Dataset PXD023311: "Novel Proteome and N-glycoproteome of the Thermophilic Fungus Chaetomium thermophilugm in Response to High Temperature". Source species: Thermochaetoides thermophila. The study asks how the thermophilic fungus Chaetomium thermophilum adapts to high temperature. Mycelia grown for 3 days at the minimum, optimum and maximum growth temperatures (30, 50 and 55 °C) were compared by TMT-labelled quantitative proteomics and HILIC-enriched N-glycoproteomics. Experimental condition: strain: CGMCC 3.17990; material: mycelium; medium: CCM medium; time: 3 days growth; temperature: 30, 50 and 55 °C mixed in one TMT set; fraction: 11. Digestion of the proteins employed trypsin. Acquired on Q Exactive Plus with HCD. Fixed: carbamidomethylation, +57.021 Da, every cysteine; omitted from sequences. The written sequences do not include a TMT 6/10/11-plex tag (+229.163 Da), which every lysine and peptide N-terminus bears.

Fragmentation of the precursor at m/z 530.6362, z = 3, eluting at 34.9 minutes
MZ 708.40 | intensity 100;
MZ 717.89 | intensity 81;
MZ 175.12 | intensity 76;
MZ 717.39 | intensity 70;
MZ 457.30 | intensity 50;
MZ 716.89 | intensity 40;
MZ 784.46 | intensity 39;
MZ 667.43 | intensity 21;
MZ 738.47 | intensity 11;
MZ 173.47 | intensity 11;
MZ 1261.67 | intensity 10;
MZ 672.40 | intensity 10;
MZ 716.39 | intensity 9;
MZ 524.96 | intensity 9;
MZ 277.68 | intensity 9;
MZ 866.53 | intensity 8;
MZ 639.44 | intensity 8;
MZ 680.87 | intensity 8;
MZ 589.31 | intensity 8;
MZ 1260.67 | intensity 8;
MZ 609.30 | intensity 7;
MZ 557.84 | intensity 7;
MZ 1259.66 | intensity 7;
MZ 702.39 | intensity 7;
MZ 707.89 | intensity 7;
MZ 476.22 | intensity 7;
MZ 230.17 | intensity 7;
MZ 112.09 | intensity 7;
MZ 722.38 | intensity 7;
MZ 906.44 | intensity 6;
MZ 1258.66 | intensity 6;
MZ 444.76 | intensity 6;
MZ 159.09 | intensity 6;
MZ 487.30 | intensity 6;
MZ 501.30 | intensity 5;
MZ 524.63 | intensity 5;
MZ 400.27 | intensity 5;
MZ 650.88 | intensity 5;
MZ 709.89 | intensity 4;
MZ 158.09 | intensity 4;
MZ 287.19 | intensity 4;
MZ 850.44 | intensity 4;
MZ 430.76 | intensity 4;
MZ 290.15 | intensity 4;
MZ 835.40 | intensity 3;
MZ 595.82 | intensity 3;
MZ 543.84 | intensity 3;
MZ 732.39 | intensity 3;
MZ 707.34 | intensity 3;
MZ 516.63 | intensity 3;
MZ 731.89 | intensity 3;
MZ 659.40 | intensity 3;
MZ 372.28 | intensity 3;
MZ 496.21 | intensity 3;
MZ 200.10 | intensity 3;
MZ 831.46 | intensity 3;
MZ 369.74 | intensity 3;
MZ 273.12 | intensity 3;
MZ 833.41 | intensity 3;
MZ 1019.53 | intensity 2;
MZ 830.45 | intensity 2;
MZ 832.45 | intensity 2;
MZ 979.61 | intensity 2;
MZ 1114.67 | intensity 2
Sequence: no peptide assigned
Neutral mass: 1588.887 Da